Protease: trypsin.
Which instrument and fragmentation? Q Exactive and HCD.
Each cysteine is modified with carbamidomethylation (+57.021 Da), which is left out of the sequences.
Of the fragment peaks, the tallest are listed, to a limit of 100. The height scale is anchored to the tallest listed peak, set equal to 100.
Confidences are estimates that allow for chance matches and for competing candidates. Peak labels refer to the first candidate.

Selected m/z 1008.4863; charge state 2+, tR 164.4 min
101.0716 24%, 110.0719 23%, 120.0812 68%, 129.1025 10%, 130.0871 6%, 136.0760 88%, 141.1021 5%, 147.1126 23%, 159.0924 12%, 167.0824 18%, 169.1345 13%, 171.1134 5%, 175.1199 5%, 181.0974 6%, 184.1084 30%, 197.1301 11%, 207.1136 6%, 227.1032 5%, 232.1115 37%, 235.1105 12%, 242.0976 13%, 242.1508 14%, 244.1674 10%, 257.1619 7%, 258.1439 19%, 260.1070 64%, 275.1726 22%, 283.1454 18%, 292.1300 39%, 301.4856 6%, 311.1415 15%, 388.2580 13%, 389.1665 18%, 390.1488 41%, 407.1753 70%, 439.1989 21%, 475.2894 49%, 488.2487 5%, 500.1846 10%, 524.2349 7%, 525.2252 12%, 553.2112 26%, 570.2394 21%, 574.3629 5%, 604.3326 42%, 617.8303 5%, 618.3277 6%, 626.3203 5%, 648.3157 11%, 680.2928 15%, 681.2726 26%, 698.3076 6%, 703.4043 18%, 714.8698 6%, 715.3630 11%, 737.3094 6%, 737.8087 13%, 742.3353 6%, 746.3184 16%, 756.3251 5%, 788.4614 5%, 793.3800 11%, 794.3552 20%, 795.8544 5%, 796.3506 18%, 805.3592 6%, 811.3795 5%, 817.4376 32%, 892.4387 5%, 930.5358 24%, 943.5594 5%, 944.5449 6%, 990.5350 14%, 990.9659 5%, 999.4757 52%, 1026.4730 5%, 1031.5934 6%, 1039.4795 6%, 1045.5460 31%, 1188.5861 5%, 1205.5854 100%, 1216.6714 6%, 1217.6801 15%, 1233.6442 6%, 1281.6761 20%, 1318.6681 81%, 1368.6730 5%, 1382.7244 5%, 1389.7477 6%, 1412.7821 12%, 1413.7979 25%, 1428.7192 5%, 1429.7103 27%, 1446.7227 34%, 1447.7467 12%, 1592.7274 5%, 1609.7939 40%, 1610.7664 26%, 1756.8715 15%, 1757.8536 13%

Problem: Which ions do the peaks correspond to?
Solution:
a1 101.0716
imm F 120.0812
y1-H2O 129.1025
y1-NH3 130.0871
imm Y 136.0760
y1 147.1126
a2 232.1115
b2-H2O 242.0976
int(QL) 242.1508
y2-H2O 257.1619
y2-NH3 258.1439
b2 260.1070
y2 275.1726
int(FY-CO) 283.1454
int(YQ) 292.1300
int(FY) 311.1415
y3 388.2580
b3-H2O 389.1665
b3-NH3 390.1488
b3 407.1753
int(FYQ) 439.1989
y4 475.2894
b4-NH3 553.2112
b4 570.2394
y5 604.3326
b5-H2O 680.2928
b5-NH3 681.2726
b5 698.3076
y6 703.4043
y12-H2O 2+ 714.8698
y12-NH3 2+ 715.3630
b6-H2O 793.3800
b6-NH3 794.3552
b6 811.3795
y7 817.4376
y8 930.5358
prec-H2O 2+ 999.4757
y9 1045.5460
y10 1205.5854
y11 1318.6681
y12-H2O 1428.7192
y12-NH3 1429.7103
y12 1446.7227
y13 1609.7939
y14 1756.8715

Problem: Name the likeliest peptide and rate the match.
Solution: QMFYQLCDLNVESLQK [99%]

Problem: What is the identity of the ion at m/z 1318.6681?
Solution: The identity of the m/z 1318.6681 peak is y11: the last 11 residues (LCDLNVESLQK), charge 1+.